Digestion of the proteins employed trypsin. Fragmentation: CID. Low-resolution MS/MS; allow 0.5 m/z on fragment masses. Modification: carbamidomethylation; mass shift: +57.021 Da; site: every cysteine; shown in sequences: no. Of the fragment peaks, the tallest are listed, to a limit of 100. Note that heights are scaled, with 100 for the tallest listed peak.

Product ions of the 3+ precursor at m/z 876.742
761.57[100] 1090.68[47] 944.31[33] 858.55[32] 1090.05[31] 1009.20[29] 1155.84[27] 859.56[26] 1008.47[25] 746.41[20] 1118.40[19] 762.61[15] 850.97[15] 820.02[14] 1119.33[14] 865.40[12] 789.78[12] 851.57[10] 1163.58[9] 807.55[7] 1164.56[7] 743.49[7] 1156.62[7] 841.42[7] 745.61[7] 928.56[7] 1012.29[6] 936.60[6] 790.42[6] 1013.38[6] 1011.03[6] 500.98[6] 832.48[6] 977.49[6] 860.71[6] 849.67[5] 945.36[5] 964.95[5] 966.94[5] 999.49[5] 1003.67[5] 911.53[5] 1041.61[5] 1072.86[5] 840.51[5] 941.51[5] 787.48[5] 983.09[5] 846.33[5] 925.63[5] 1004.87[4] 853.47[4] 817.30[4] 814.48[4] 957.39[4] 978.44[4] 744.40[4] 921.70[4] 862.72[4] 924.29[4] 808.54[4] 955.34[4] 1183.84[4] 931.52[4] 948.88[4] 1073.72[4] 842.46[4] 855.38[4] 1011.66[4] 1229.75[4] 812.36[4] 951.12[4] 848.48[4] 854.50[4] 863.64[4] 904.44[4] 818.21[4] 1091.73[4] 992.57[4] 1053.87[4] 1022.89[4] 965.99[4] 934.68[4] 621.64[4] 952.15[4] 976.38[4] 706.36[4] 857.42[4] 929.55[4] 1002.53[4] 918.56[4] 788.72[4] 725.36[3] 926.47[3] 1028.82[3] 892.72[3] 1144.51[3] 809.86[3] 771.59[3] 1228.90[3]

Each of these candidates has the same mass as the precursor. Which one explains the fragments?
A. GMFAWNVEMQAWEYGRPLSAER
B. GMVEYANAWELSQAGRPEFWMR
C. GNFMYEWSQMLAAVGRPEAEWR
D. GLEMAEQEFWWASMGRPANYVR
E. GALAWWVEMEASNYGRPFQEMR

C - GNFMYEWSQMLAAVGRPEAEWR. Match counts for b and y ions: 2 for A, 2 for B, 13 for C, 5 for D and 4 for E.

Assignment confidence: confident, 99%
Ion assignments: y20^3+ (820.02), y15^2+ (850.97), y16^2+ (944.31), y17^2+ (1008.47), y18^2+ (1090.05), y19^2+ (1155.84)